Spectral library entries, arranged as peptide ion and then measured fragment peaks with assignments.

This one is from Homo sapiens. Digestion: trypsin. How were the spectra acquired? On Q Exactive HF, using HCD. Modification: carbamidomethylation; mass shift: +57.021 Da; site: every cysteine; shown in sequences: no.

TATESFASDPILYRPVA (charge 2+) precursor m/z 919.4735
120.081=6 = immonium F | 129.102=3 | 130.086=2 |
136.076=4 = immonium Y | 145.097=8 = a2 | 147.113=3 |
159.092=3 | 169.134=3 = PV-28 internal | 173.092=14 = b2 |
175.119=3 | 178.053=8 | 197.128=4 = PV internal |
199.180=3 = IL-28 internal | 201.123=2 | 203.103=3 = TE-28 internal |
210.026=9 | 213.087=4 = DP internal | 227.176=2 = IL internal |
228.135=2 | 231.098=9 = TE internal | 235.107=2 = SF internal |
242.150=3 | 244.166=3 | 256.129=10 = b3-18 |
274.140=7 = b3 | 286.175=5 = y3 | 300.119=6 = SDP internal |
304.003=3 | 304.024=3 | 318.129=5 = TES internal |
346.140=2 | 357.177=2 | 385.172=9 = b4-18 |
389.183=6 | 403.182=2 = b4 | 442.278=15 = y4 |
447.188=2 | 447.256=6 | 454.194=3 |
472.204=6 = b5-18 | 500.214=3 | 518.224=3 |
583.253=2 | 601.263=6 | 605.341=12 = y5 |
619.273=7 = b6-18 | 637.286=2 = b6 | 643.392=3 = PILYR internal |
672.298=3 | 690.306=5 = b7-18 | 708.320=2 = b7 |
718.424=12 = y6 | 857.510=3 | 887.458=7 |
892.368=3 = b9-18 | 928.561=100 = y8 | 1043.588=12 = y9 |
1130.621=31 = y10 | 1185.683=2 | 1201.657=33 = y11 |
1348.726=19 = y12 | 1435.759=16 = y13 | 1499.836=2 |
1564.790=3 = y14
ID confidence: near certain

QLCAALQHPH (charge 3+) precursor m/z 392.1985
120.081=12 | 129.066=15 | 129.102=37 |
130.086=17 | 131.118=7 | 133.043=55 = immonium C(cam) |
136.076=10 | 141.066=18 | 143.082=10 |
147.113=25 | 149.023=53 | 156.077=48 = y1 |
157.134=19 | 167.034=8 | 169.134=6 |
173.092=7 | 175.119=10 | 180.102=6 |
185.128=7 | 187.054=12 | 196.145=16 |
197.129=77 | 204.080=43 | 214.155=19 = a2 |
221.104=7 | 224.139=15 = b2-18 | 225.123=12 = b2-17 |
232.075=22 | 235.119=95 = y2-18 | 242.150=11 = b2 |
244.165=6 | 248.114=12 | 249.010=33 |
249.098=15 | 250.018=57 | 250.622=8 |
253.129=100 = y2 | 266.125=8 | 295.138=6 |
303.112=30 = CAA internal | 316.169=13 = y5^2 | 351.688=13 = y6^2 |
354.167=23 | 364.198=8 | 365.182=6 |
372.178=20 = y3-18 | 379.209=19 = LQH internal | 382.169=12 |
384.170=26 = b3-18 | 385.152=18 = b3-17 | 390.188=16 = y3 |
422.251=7 | 450.246=11 = ALQH internal | 455.207=38 = b4-18 |
500.236=12 = y4-18 | 501.219=27 = y4-17 | 518.247=21 = y4 |
524.254=14 | 526.244=44 = b5-18 | 631.331=26 = y5 |
637.340=7 | 639.328=8 = b6-18 | 702.368=24 = y6 |
773.404=6 = y7
ID confidence: near certain